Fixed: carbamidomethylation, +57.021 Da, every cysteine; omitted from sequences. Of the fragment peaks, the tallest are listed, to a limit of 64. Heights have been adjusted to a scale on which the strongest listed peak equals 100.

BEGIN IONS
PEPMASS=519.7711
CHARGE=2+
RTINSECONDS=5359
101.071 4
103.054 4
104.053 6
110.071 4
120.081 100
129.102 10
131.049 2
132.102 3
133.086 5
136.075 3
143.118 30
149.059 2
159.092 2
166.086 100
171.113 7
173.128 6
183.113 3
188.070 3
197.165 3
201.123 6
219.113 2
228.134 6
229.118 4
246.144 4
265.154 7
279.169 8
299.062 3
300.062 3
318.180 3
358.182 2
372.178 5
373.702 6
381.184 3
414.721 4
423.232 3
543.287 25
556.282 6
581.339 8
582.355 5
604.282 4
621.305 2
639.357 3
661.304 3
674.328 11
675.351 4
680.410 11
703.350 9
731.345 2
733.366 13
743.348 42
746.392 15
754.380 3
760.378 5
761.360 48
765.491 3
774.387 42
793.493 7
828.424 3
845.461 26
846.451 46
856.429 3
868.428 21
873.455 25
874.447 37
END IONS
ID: GLNDRFAVF
Confidence: 0.99
Runners-up: n/a
Mods: none; Bonds covered: 7 of 8; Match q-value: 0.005; Protein match: Alpha-internexin (INA, Q16352)
Explained peaks:
imm. F	120.08
a2	143.12
y1	166.09
b2	171.11
int. FA	219.11
int. LN	228.13
y2	265.15
y3-H2O	318.18
b5	556.28
y5	639.36
a6	675.35
b6	703.35
a7	746.39
y6	754.38
b7	774.39
a8	845.46
b8-NH3	856.43
y7	868.43
b8	873.46

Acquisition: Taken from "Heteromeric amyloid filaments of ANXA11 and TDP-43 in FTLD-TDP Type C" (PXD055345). The origin of the sample is Homo sapiens. Conditions of this sample: material: prefrontal cortex, sarkosyl-insoluble filament extract; clinical group: FTLD-TDP type C; extract: sarkosyl-insoluble, chymotrypsin digest; fraction: 4. Proteins were subjected to digestion with chymotrypsin. Note that the data were acquired on Q Exactive Plus with HCD fragmentation.